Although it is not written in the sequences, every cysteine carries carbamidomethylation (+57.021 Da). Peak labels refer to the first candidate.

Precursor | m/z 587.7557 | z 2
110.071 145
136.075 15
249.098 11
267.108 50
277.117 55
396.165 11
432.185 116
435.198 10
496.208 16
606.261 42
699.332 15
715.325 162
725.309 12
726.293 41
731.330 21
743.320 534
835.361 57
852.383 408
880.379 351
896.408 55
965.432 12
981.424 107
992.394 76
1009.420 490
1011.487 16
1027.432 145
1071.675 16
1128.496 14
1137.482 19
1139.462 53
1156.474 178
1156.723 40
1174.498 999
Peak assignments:
- prec+, 1174.498
- b6+, 743.320
- b8+, 1009.420
- a7+, 852.383
- b7+, 880.379
- a6+, 715.325
- immonium H, 110.071
- y3+, 432.185
- a8+, 981.424
- b8-NH3+, 992.394
- y2-H2O+, 277.117
- y7+, 896.408
- HE internal, 267.108
- b5+, 606.261
- b6-NH3+, 726.293
- b8-H2O++, 496.208
- immonium Y, 136.075
- b6-H2O+, 725.309
- HE-H2O internal, 249.098
- b3+, 435.198
Sequence: YDRGNHHEF (0.99)
Chemical formula: C51H67N17O16 | Cleavages seen: 6 of 8 | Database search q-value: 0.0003 | Measured neutral mass: 1173.497 Da

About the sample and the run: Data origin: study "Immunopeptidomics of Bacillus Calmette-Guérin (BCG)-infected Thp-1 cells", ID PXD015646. Experimental condition: organism: Homo sapiens infected with Mycobacterium bovis BCG; strain: THP-1; material: macrophage-like cells (PMA-differentiated); treatment: infection with BCG-GFP; extract: HLA class I-bound peptides (W6/32 immunoprecipitation); fraction: pooled odd HPLC fractions. Sample preparation did not include digestion with a protease. The instrument in this experiment was Orbitrap Fusion Lumos.